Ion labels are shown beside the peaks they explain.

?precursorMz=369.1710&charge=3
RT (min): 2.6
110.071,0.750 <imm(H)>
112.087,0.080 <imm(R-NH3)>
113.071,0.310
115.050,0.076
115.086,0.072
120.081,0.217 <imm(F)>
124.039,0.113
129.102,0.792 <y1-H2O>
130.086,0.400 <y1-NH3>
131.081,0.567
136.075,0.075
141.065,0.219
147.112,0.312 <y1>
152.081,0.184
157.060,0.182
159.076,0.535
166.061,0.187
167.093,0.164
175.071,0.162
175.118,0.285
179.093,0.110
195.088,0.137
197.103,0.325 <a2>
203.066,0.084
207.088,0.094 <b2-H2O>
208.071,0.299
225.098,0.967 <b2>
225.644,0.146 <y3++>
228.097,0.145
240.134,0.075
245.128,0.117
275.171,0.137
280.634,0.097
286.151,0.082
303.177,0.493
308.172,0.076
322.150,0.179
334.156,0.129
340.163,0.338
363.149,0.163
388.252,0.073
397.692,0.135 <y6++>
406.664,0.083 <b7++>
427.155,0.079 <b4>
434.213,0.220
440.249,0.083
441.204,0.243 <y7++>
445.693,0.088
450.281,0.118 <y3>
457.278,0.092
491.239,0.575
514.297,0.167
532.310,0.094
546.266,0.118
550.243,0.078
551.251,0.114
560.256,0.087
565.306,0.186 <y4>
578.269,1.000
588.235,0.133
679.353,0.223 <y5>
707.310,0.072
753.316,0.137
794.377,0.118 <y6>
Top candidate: SHSDNDRFK
Estimated probability: 0.99
Other contenders: none in contention
Modifications: none | Elemental formula: C45H68N16O17 | Monoisotopic mass: 1104.4948 Da | Mass error: -3.3 ppm | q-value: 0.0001 | Source protein: Serine/arginine-rich splicing factor 10 (SRSF10, O75494) | Position in protein: 158-166 | Observed mass: 1104.491 Da | Residues whose order the peaks leave open: S1-H2

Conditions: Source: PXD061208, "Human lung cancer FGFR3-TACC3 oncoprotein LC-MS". Sample species: Homo sapiens. The study looks for interaction partners that may mediate oncogenesis driven by the FGFR3-TACC3 fusion in lung cancer. FLAG immunoprecipitates from A549 cells expressing FGFR3 or one of two FGFR3-TACC3 fusion variants (FTS, FTL) were analysed by label-free quantitative proteomics. Sample conditions: strain: A549; material: cell lysate immunoprecipitate; genotype: FGFR3 overexpression; extract: anti-FLAG immunoprecipitation. Digestion enzyme: trypsin. How were the spectra acquired? On Orbitrap Exploris 480, using HCD.